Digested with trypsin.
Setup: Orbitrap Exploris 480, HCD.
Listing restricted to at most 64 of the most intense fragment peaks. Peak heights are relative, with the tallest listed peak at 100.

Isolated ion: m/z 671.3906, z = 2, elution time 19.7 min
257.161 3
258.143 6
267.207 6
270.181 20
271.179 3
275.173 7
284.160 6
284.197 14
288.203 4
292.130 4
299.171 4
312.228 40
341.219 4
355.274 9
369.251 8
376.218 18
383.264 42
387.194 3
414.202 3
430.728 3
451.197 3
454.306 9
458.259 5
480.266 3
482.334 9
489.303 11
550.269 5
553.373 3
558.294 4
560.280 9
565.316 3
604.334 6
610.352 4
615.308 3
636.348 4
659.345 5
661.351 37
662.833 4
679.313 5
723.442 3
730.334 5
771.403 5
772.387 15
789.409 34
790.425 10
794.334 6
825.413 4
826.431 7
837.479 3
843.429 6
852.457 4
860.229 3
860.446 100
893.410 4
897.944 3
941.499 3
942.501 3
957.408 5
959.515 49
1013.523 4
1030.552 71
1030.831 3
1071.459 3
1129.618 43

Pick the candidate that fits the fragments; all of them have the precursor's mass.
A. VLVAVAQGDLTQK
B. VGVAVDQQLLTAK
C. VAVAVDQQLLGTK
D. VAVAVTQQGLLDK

A

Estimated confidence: 99%
Explained peaks:
275.173 → y2
376.218 → y3
489.303 → y4
604.334 → y5
661.351 → y6
789.409 → y7
860.446 → y8
430.728 → y8++
959.515 → y9
480.266 → y9++
1030.552 → y10
1129.618 → y11
565.316 → y11++
312.228 → b3
383.264 → b4
482.334 → b5
553.373 → b6
257.161 → y2-H2O
258.143 → y2-NH3
771.403 → y7-H2O
772.387 → y7-NH3
843.429 → y8-NH3
941.499 → y9-H2O
1013.523 → y10-NH3
270.181 → int. VAV
284.197 → int. LVA
299.171 → int. VAQ
341.219 → int. VAVA